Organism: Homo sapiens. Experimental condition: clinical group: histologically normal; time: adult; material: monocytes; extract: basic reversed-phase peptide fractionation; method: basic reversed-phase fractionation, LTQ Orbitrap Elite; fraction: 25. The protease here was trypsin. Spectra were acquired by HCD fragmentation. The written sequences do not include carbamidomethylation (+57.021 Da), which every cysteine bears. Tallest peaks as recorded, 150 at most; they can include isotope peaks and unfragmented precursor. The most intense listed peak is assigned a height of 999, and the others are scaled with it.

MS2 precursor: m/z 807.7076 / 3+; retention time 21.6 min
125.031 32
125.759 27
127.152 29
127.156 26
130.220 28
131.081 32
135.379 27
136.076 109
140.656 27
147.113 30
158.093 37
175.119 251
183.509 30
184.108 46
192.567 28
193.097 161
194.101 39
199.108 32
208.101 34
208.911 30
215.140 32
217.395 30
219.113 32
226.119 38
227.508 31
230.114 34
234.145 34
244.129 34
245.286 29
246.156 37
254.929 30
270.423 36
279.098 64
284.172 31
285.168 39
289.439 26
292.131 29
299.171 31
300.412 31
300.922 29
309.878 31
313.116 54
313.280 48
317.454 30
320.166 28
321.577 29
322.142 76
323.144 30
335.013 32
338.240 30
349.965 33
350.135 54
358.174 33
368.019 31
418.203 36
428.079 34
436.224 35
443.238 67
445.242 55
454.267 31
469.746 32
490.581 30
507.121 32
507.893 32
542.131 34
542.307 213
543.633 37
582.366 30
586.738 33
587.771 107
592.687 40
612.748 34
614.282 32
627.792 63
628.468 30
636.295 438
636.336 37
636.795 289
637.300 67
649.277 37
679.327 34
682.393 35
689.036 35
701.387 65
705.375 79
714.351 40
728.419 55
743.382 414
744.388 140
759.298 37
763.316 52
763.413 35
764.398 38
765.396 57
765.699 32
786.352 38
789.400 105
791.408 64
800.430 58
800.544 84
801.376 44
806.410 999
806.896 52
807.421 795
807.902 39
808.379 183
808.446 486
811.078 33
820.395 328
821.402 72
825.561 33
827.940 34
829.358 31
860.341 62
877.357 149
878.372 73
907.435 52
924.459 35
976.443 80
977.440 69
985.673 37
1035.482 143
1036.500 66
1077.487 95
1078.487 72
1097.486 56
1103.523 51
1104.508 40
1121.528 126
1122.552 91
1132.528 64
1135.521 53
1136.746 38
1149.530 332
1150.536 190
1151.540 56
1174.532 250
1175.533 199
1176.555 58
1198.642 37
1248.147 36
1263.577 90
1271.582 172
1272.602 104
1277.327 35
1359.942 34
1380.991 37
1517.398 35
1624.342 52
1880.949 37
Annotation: 175.119 = y1 +R, 418.203 = y3 +QD, 649.277 = y5 +CA, 763.316 = y6 +N, 877.357 = y7 +N, 976.443 = y8 +V, 1077.487 = y9 +T, 1174.532 = y10 +P, 587.771 = y10++, 1271.582 = y11 +P, 636.295 = y11++, 285.168 = b2 +RQ, 542.307 = b5 +SGL, 705.375 = b6 +Y, 820.395 = b7 +D, 907.435 = b8 +S, 1035.482 = b9 +Q, 1149.530 = b10 +N, 158.093 = y1-NH3, 860.341 = y7-NH3, 627.792 = y11-NH3++, 801.376 = p-H2O+++, 199.108 = internal PT, 279.098 = internal YD, 136.076 = immonium Y, 636.795 = y11++ isotope, 637.300 = y11++ 2nd isotope, 821.402 = b7 isotope, 977.440 = y8 isotope, 1078.487 = y9 isotope, 1150.536 = b10 isotope, 1151.540 = b10 2nd isotope, 1175.533 = y10 isotope
Possible sequences:
  RQSGLYDSQNPPTVNNCAQDR as its M+1 isotope 0.90
Calculated monoisotopic mass: 2419.0935 Da
Protein match: Formin-binding protein 1 (FNBP1, Q96RU3)
Position in protein: 495-515
Measured neutral mass: 2420.101 Da (M+1 peak)